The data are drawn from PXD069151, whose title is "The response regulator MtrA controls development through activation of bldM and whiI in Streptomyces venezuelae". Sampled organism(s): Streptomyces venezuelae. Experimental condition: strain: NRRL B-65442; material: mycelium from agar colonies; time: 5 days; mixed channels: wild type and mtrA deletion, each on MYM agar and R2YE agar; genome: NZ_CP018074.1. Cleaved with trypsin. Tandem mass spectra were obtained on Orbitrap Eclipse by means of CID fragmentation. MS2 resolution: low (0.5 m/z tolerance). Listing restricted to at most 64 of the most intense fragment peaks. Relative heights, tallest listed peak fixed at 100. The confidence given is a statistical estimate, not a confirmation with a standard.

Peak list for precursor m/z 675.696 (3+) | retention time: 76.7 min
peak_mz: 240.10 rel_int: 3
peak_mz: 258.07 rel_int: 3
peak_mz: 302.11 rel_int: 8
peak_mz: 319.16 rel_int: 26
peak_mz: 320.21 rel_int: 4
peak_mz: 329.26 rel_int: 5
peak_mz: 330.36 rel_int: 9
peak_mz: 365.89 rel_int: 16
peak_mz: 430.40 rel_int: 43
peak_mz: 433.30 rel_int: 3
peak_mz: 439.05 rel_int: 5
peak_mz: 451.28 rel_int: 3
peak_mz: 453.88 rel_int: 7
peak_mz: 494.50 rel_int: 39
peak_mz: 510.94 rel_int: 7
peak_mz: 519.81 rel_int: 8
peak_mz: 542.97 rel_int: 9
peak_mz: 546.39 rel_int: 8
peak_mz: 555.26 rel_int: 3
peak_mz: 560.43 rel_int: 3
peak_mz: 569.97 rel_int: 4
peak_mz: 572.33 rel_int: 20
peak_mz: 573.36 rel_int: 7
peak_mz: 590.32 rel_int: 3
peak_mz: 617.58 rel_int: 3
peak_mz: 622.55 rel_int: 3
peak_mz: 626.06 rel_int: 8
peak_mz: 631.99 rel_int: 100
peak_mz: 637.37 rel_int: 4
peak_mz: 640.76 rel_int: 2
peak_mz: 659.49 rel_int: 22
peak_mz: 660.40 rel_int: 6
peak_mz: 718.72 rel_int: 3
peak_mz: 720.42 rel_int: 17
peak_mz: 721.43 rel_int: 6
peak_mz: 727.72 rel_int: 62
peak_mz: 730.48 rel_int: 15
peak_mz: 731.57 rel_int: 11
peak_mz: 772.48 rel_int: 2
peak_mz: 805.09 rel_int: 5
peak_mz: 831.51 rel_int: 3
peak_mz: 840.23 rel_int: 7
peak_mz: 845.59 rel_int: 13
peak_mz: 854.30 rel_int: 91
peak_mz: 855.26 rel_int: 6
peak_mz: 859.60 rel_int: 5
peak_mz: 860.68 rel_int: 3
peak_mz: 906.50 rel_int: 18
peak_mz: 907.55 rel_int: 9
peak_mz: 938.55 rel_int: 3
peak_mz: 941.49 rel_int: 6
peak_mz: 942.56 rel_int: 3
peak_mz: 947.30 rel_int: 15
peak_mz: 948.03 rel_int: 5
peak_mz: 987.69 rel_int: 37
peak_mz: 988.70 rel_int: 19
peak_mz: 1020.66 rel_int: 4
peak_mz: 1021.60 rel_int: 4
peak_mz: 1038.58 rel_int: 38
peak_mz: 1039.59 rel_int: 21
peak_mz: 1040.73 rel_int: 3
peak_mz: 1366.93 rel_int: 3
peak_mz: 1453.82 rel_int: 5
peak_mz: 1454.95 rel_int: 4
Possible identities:
#1 [TMTpro]-QILAEQPPANSPGVWN, probability 99%
Backbone bonds with an ion: 11 of 15 | Species: Streptomyces venezuelae | Precursor neutral mass: 2024.066 Da | Termini: one end was not made by the enzyme | Residues whose order the peaks leave open: P8-N10, P12-V14
What each peak is: y2 319.16 | y5 572.33 | y9 941.49 | y10 1038.58 | b1 433.30 | b2 546.39 | b3 659.49 | b3^2+ 330.36 | b4 730.48 | b4^2+ 365.89 | b5 859.60 | b5^2+ 430.40 | b6 987.69 | b6^2+ 494.50 | b7^2+ 542.97 | b10 1366.93 | b11 1453.82 | b11^2+ 727.72 | b14^2+ 854.30 | b15^2+ 947.30 | y2-NH3 302.11 | y5-NH3 555.26 | y5 isotope 573.36 | b3 isotope 660.40 | b5 isotope 860.68 | y9 isotope 942.56 | b6 isotope 988.70 | y10 isotope 1039.59 | b11 isotope 1454.95